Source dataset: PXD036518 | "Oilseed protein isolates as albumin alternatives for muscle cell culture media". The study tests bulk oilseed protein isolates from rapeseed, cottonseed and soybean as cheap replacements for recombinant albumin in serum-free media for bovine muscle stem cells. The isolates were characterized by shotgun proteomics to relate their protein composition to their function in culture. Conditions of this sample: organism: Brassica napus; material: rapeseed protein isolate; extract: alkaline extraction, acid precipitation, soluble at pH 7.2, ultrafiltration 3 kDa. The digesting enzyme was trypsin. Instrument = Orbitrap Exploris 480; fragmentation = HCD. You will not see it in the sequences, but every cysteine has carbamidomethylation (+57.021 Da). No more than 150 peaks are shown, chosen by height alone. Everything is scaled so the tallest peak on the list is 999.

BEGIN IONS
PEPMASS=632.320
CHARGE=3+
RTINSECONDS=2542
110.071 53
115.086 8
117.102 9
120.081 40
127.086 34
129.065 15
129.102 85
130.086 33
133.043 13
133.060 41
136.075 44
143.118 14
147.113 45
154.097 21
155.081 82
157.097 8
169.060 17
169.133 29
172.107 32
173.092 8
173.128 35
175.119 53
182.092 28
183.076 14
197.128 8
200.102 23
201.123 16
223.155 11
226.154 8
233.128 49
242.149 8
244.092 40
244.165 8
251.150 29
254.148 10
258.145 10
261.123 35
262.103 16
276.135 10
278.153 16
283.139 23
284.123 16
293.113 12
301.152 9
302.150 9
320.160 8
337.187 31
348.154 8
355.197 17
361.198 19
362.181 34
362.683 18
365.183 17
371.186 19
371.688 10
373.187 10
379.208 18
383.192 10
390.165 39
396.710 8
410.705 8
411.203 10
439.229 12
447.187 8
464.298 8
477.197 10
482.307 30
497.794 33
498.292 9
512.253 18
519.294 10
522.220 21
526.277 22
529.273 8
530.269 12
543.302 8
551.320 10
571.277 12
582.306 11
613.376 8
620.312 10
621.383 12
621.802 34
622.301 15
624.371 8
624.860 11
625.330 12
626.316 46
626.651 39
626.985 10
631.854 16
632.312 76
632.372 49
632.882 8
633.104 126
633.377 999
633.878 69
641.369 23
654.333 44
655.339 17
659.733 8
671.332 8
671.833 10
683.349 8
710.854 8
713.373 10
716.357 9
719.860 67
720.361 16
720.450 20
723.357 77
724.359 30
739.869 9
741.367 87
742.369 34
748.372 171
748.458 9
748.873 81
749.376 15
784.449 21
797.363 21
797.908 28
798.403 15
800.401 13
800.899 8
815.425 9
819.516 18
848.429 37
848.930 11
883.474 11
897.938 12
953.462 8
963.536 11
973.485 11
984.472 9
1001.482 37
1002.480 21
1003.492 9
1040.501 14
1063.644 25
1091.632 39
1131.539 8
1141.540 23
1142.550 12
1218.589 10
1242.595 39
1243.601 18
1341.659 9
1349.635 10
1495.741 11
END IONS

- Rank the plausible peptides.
    QATVGPVTTSRPGMFSMK (confident, 99%)

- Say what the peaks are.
  imm F at 120.081 | y1-18 at 129.102 | y1-17 at 130.086 | y1 at 147.113 | a2 at 172.107 | b2-18 at 182.092 | b2-17 at 183.076 | b2 at 200.102 | int VGP at 254.148 | int TVG at 258.145 | y2-17 at 261.123 | y2 at 278.153 | b3-18 at 283.139 | b3-17 at 284.123 | b3 at 301.152 | int TVGP at 355.197 | y3 at 365.183 | b4-17 at 383.192 | b5-18 at 439.229 | y4 at 512.253 | y10^2 at 571.277 | y11^2 at 621.802 | y11^2 13C at 622.301 | precursor-18^3 at 626.316 | precursor-18^3 13C at 626.651 | precursor-18^3 13C2 at 626.985 | y12^2 at 671.332 | y12^2 13C at 671.833 | b14-18^2 at 683.349 | y13-18^2 at 710.854 | y13^2 at 719.860 | y13^2 13C at 720.361 | y14^2 at 748.372 | y14^2 13C at 748.873 | y14^2 13C2 at 749.376 | y7 at 797.363 | y15^2 at 797.908 | y15^2 13C at 798.403 | b16-18^2 at 800.401 | b16-18^2 13C at 800.899 | y16^2 at 848.429 | y16^2 13C at 848.930 | y8 at 953.462 | y9 at 1040.501 | y10 at 1141.540 | y10 13C at 1142.550 | y11 at 1242.595 | y11 13C at 1243.601 | y12 at 1341.659 | y14 at 1495.741

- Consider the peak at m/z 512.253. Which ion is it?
  The peak at m/z 512.253 is assigned to y4, which represents the last 4 residues (FSMK), charge 1+.

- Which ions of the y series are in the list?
  y1, y2, y3, y4, y7, y8, y9, y10, y11, y12, y13, y14, y15 and y16.

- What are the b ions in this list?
  b2 and b3.